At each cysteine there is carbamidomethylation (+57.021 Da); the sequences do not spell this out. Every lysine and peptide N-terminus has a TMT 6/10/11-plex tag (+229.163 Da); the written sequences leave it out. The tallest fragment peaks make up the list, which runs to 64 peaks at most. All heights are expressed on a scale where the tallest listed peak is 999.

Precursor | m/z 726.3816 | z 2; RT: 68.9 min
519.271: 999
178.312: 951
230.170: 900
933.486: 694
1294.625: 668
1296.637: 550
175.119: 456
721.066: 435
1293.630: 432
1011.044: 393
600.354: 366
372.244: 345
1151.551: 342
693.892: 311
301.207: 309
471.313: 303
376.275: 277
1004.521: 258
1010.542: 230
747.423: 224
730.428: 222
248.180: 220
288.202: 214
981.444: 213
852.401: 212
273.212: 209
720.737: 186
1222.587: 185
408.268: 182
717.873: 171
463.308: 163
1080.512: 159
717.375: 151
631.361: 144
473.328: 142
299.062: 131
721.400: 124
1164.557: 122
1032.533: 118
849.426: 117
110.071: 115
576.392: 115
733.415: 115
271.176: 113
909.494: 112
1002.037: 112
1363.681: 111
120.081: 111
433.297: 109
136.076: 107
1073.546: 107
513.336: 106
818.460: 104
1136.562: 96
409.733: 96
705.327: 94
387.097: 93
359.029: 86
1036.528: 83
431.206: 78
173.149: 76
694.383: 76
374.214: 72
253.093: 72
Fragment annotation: 120.081 (immonium F), 175.119 (y1), 230.170 (cleaved tag), 271.176 (y2-NH3), 273.212 (a1), 288.202 (y2), 301.207 (b1), 372.244 (b2), 431.206 (y3-NH3), 471.313 (b3), 519.271 (y4), 600.354 (b4), 705.327 (y6), 717.375 (precursor-H2O 2+), 717.873 (precursor-H2O 2+ iso1), 747.423 (b5), 818.460 (b6), 852.401 (y7), 933.486 (b7), 981.444 (y8), 1004.521 (b8), 1080.512 (y9), 1136.562 (a9), 1151.551 (y10), 1164.557 (b9)
Peptide call: AAVEFADACLR (prob. 99%)
Mass error: +3.1 ppm
Explained intensity: 48%
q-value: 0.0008
Measured neutral mass: 1450.749 Da
Specificity: one end was not made by the enzyme
Stretches of unproven order: none

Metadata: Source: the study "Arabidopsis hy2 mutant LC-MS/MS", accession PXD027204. Species: Arabidopsis thaliana. Recorded for this sample: strain: Col-4; material: seedlings; genotype: wild type; medium: half-strength Murashige and Skoog, 1% sucrose, agar; fraction: 5. The proteins had been digested by trypsin. Setup: Orbitrap Fusion Lumos, HCD.